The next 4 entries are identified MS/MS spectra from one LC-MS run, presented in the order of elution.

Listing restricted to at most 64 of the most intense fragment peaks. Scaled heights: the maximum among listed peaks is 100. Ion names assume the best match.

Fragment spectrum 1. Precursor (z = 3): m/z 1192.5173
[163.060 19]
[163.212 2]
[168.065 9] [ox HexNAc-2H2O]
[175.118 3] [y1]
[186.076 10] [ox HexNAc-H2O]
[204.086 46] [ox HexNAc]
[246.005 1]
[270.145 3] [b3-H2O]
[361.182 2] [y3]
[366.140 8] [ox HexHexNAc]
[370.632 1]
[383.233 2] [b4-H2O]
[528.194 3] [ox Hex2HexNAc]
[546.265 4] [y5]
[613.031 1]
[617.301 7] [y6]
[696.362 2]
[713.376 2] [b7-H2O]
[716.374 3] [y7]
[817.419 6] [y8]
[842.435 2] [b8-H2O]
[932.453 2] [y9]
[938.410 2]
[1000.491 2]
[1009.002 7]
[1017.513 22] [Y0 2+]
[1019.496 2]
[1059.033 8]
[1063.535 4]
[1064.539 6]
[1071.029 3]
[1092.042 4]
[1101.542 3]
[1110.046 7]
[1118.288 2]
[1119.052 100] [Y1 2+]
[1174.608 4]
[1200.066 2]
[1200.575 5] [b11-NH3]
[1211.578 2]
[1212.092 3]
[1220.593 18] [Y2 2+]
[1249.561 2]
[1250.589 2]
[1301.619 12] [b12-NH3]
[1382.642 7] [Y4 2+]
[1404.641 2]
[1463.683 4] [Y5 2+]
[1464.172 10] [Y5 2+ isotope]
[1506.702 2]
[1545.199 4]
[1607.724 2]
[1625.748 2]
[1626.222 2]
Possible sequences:
1) ISSLQTTEKN(HexNAc2Hex7)DTVAGQGER selected as M+1: 90%
Molecular formula: C140H236N28O79
Residues the ladder does not order: I1-N10, G15-Q16, G17-E18

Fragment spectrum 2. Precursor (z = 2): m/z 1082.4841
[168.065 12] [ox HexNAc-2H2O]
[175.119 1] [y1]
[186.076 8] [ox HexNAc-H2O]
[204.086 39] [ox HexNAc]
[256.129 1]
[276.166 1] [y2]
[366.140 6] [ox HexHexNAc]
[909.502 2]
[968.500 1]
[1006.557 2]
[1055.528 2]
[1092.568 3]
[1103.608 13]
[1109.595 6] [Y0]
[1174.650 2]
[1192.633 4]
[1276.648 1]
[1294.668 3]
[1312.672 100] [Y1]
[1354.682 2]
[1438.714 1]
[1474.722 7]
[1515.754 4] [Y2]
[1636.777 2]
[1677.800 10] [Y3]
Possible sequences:
1) YKSDLN(HexNAc2Hex4)LTR: 90%
Molecular formula: C88H146N16O46
Residues the ladder does not order: Y1-L7

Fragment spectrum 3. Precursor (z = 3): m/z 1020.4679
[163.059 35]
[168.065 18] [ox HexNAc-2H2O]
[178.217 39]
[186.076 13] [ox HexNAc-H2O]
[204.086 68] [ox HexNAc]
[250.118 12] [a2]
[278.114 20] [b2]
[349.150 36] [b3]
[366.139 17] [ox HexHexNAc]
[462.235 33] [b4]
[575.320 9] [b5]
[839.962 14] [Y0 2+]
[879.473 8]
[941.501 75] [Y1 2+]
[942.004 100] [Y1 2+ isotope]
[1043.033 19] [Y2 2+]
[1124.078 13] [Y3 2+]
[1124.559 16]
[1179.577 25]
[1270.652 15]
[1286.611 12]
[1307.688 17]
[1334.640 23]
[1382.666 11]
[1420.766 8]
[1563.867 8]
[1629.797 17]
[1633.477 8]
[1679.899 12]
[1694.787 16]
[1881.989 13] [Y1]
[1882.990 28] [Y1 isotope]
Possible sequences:
1) NYAIIKPIGFN(HexNAc2Hex6)ETAK selected as M+2: 90%
Molecular formula: C130H209N21O62
Residues the ladder does not order: N1-Y2, K6-K15

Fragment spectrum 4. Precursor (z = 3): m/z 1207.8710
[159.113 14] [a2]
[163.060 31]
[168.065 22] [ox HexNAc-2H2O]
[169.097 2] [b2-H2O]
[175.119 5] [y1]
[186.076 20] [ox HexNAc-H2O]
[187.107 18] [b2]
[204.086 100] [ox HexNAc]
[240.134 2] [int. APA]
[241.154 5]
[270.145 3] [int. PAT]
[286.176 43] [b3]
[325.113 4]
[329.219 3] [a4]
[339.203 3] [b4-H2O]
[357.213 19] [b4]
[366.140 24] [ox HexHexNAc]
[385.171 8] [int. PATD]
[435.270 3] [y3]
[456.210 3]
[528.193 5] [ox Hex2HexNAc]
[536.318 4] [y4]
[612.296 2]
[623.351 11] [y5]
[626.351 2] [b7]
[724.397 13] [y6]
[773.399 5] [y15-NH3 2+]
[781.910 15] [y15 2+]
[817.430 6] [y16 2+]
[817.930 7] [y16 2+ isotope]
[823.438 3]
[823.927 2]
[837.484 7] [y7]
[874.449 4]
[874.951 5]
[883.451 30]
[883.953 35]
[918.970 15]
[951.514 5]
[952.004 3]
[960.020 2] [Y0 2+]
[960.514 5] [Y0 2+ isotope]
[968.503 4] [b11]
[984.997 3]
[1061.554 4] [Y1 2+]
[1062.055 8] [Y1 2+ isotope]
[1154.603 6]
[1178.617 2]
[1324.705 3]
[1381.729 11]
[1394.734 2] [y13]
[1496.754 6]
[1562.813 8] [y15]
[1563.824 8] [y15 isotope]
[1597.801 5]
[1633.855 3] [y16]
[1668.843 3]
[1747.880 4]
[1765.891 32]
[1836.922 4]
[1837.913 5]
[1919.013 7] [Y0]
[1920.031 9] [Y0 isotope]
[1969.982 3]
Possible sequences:
1) SVVAPATDGGLN(HexNAc2Hex8)LTSTFLR: 90%
Molecular formula: C148H245N25O78
Residues the ladder does not order: S1-V2, P5-A6, D8-L11, F17-L18

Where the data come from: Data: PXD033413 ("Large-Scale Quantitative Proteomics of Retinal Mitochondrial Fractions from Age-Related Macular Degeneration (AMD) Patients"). The biological material was derived from Homo sapiens. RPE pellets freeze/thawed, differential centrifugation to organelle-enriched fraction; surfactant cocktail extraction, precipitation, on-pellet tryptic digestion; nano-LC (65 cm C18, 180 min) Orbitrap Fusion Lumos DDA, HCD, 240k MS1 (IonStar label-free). Conditions of this sample: material: retinal pigment epithelium, organelle-enriched fraction; clinical group: early AMD (Minnesota Grading System stage 2). Proteins were cut into peptides with trypsin. Instrument | Orbitrap Fusion Lumos.